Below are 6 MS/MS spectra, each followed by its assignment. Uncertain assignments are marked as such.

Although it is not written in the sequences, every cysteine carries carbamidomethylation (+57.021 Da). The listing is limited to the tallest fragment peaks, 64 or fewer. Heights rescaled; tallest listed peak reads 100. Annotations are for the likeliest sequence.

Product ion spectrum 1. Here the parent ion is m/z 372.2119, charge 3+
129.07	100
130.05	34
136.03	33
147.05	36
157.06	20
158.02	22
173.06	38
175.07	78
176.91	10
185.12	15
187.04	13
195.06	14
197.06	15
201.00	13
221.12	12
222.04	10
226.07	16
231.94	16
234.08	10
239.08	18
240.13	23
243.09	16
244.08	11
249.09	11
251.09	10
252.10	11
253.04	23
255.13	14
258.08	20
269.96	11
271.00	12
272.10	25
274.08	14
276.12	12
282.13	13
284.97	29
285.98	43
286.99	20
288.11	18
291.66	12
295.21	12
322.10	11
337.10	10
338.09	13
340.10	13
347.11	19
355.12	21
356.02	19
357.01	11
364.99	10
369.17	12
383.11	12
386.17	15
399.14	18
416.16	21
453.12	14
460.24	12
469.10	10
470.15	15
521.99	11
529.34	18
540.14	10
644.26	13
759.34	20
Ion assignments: 175.07 is y(1), 158.02 is y(1)-NH3, 416.16 is y(3), 157.06 is y(1)-H2O, 759.34 is y(6), 529.34 is y(4), 399.14 is y(3)-NH3, 288.11 is y(2), 644.26 is y(5)
Call: VQKDDIQIR
Match probability: 45%
Competing matches: QKEQ[Deamidated]AIGAIR (35%)
Another sequence also explains some of the peaks.
Measured neutral mass: 1113.614 Da

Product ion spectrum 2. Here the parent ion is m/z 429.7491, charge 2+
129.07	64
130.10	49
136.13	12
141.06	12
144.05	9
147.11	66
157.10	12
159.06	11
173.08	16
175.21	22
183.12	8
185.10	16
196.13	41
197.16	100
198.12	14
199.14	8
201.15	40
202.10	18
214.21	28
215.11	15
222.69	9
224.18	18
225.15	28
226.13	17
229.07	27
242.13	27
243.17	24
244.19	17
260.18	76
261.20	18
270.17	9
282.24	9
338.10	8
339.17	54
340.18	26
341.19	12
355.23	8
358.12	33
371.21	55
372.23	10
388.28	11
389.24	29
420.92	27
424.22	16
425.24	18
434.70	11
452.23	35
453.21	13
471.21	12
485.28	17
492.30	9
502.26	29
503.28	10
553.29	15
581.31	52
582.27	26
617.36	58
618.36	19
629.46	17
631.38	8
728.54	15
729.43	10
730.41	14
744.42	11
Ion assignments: 260.18 is y(2), 147.11 is y(1), 129.07 is y(1)-H2O, 617.36 is y(5), 339.17 is b(3)-H2O, 581.31 is b(5)-H2O, 452.23 is b(4)-H2O, 502.26 is y(4), 389.24 is y(3), 214.21 is a(2), 225.15 is b(2)-NH3, 420.92 is p-H2O++, 242.13 is b(2), 618.36 is y(5) isotope, 224.18 is b(2)-H2O, 485.28 is y(4)-NH3, 730.41 is y(6), 503.28 is y(4) isotope
Call: QLDLELK
Match probability: 90%
Molecular formula: C38H67N9O13
Measured neutral mass: 857.484 Da

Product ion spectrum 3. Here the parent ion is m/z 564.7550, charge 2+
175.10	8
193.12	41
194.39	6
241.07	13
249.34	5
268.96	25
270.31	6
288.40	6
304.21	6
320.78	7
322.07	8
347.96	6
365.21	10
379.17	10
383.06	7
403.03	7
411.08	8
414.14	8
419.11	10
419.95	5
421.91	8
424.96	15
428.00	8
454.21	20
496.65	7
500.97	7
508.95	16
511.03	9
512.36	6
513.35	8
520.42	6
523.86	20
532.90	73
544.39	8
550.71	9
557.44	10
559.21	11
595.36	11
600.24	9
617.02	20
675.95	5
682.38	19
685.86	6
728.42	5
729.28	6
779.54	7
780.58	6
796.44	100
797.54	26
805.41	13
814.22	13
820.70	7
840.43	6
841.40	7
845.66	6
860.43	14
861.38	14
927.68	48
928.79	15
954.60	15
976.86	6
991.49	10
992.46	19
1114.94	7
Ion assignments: 268.96 is b(2), 617.02 is b(5), 860.43 is y(7), 241.07 is a(2), 991.49 is y(8), 365.21 is b(3)-H2O, 600.24 is b(5)-NH3, 175.10 is y(1), 841.40 is b(7), 383.06 is b(3), 729.28 is y(6)-NH3, 512.36 is y(4), 288.40 is y(2), 728.42 is y(6)-H2O
Call: HMNSM[Oxidation]SHLR
Match probability: 99%
Molecular formula: C44H73N17O14S2
Protein match: Inner nuclear membrane protein Man1 (LEMD3, Q9Y2U8)
Location: 891-899
Measured neutral mass: 1127.495 Da

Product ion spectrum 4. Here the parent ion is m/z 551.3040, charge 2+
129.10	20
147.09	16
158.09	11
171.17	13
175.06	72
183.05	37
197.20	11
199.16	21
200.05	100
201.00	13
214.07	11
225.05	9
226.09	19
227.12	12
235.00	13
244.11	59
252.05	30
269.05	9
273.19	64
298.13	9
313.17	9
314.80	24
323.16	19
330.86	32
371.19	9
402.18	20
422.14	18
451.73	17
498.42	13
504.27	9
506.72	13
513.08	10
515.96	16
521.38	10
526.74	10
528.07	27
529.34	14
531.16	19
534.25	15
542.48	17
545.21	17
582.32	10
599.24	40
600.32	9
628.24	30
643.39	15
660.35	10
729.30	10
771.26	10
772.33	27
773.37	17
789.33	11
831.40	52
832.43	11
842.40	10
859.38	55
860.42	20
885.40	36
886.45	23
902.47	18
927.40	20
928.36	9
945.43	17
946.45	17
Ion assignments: 200.05 is b(2), 175.06 is y(1), 183.05 is b(2)-NH3, 330.86 is y(5)++, 772.33 is y(6)-NH3, 927.40 is b(8), 902.47 is y(7), 451.73 is y(7)++, 773.37 is y(6)-NH3 isotope, 542.48 is p-H2O++, 515.96 is y(8)++, 789.33 is y(6), 771.26 is y(6)-H2O, 660.35 is y(5), 313.17 is b(3), 928.36 is b(8) isotope, 504.27 is y(4)
Call: AKLEREAER
Match probability: 55%
Competing matches: AQIEDTLRR (35%)
Another sequence also explains some of the peaks.
Measured neutral mass: 1100.593 Da

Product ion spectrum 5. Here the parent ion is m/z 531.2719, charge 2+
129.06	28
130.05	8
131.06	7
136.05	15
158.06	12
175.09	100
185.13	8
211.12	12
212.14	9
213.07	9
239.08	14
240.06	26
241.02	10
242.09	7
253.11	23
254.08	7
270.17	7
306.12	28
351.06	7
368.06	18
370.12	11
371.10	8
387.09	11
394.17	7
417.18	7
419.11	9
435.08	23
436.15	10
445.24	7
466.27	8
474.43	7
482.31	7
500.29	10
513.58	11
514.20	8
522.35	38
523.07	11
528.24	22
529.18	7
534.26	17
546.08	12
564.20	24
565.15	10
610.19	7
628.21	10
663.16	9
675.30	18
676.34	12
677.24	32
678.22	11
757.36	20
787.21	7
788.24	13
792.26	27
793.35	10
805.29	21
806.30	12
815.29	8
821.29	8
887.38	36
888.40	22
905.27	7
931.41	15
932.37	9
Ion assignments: 175.09 is y(1), 522.35 is p-H2O++, 887.38 is b(7), 677.24 is y(5), 306.12 is y(2), 129.06 is a(1), 792.26 is y(6), 253.11 is b(2)-NH3, 435.08 is y(3), 368.06 is b(3)-NH3, 158.06 is y(1)-NH3, 678.22 is y(5) isotope, 793.35 is y(6) isotope, 514.20 is b(4), 417.18 is y(3)-H2O, 905.27 is y(7), 270.17 is b(2), 610.19 is b(5)-NH3
Call: RIN[Deamidated]ELEMR
Match probability: 95%
Molecular formula: C43H76N14O15S
Measured neutral mass: 1060.529 Da

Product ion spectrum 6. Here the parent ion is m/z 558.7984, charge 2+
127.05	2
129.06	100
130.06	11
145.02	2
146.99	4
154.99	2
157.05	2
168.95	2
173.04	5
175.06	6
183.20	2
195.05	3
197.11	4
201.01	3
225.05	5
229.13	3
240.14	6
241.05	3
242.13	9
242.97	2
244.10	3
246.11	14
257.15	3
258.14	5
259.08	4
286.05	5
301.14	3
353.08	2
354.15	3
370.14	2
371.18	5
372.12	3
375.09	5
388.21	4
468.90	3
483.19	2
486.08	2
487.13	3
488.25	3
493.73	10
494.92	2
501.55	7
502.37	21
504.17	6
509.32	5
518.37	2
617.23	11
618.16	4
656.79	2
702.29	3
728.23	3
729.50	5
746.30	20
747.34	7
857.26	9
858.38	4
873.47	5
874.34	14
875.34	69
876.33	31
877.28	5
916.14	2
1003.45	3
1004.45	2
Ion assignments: 875.34 is y(7), 876.33 is y(7) isotope, 502.37 is y(8)++, 746.30 is y(6), 246.11 is y(2), 617.23 is y(5), 493.73 is y(8)-H2O++ or y(8)-NH3++, 242.13 is b(2), 857.26 is y(7)-H2O, 747.34 is y(6) isotope, 175.06 is y(1), 504.17 is y(4), 371.18 is b(3), 375.09 is y(3), 225.05 is b(2)-NH3, 618.16 is y(5) isotope, 487.13 is y(4)-NH3, 1003.45 is y(8), 728.23 is y(6)-H2O, 229.13 is y(2)-NH3, 354.15 is b(3)-NH3, 486.08 is y(4)-H2O, 353.08 is b(3)-H2O, 483.19 is b(4)-NH3, 157.05 is y(1)-H2O
Call: LKEELEEAR
Match probability: 90%
Molecular formula: C47H81N13O18
Measured neutral mass: 1115.582 Da

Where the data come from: The sample was obtained from Homo sapiens. These spectra were measured on Orbitrap Fusion. Low-resolution MS/MS; allow 0.5 m/z on fragment masses.